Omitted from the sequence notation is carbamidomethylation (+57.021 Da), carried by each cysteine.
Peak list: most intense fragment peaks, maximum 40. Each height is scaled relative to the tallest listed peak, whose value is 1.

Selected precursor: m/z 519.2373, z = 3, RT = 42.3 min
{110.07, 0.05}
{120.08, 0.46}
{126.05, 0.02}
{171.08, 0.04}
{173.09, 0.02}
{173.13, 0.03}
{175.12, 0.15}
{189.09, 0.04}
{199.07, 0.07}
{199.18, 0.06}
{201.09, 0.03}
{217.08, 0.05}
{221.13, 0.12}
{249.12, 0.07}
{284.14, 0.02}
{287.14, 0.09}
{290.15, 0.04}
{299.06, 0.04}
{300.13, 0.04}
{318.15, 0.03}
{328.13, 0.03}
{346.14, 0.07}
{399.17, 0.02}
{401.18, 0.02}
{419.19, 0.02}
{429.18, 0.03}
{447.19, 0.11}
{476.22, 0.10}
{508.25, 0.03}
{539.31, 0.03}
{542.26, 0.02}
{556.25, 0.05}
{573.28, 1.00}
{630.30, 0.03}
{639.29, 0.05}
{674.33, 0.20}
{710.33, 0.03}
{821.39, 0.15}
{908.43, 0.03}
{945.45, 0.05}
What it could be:
* AEAIANM[Oxidation]EAMGFER (confidence 0.90)
Modifications: oxidation on M7
Molecular formula: C64H102N18O23S2
Monoisotopic mass: 1554.6807 Da
Precursor error: +6.0 ppm
Share of listed intensity explained: 22%
Protein's organism: Sordaria macrospora
Neutral mass: 1554.690 Da
Residues the ladder does not order: A1-E2, A3-E8, G11-E13
Fragment ions: immonium F (120.08), a2+ (173.09), y1+ (175.12), b2+ (201.09), y4+ (508.25), y5+ (639.29), y6+ (710.33)

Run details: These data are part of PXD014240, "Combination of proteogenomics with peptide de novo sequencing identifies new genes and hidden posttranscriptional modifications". Sample: Sordaria macrospora. Sample details: strain: R19027 (wild type); genotype: wild type; genome: PRJNA391581; material: mycelium; time: 7 days; medium: BMM liquid medium; method: trypsin digestion, pH 8. Protein cleavage by trypsin.